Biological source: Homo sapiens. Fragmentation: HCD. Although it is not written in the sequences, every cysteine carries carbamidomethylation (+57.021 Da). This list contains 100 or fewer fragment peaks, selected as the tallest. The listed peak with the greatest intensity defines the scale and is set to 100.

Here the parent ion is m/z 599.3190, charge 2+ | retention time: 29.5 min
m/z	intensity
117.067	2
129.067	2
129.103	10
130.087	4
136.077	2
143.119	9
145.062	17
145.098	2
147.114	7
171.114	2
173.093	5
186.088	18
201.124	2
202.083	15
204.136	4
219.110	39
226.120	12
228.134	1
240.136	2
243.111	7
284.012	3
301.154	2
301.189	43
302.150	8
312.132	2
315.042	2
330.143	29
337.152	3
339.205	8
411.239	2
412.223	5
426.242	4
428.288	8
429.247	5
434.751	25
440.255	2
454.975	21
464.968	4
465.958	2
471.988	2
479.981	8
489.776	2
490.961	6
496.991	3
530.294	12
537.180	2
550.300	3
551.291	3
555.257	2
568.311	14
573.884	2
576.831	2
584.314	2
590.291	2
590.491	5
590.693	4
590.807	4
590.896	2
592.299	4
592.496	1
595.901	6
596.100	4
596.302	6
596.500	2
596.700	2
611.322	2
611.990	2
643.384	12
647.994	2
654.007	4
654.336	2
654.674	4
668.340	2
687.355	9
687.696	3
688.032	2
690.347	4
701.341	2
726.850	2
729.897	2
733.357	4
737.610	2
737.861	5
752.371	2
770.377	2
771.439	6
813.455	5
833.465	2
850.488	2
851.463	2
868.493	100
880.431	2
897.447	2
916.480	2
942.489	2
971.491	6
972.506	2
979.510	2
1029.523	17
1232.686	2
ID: SGGQPQLTQPGK
How sure: 0.99
Formula: C50H84N16O18 | Precursor error: +7.1 ppm | Backbone bonds with an ion: 10 of 11 | Source protein: Protein NDRG2 (NDRG2, Q9UN36) | Position in protein: 291-302 | Order taken from the database: S1-G2
Fragment matches:
mz,ion
147.114,y1
204.136,y2
301.189,y3
429.247,y4
530.294,y5
643.384,y6
771.439,y7
868.493,y8
434.751,y8++
145.062,b2
202.083,b3
330.143,b4
555.257,b6
668.340,b7
897.447,b9
129.103,y1-H2O
130.087,y1-NH3
411.239,y4-H2O
412.223,y4-NH3
850.488,y8-H2O
851.463,y8-NH3
489.776,y9-H2O++
312.132,b4-H2O
117.067,a2
302.150,a4
590.807,parent-NH3++
186.088,int GQ
226.120,int QP
243.111,int GGQ
339.205,int PQL
440.255,int PQLT
568.311,int PQLTQ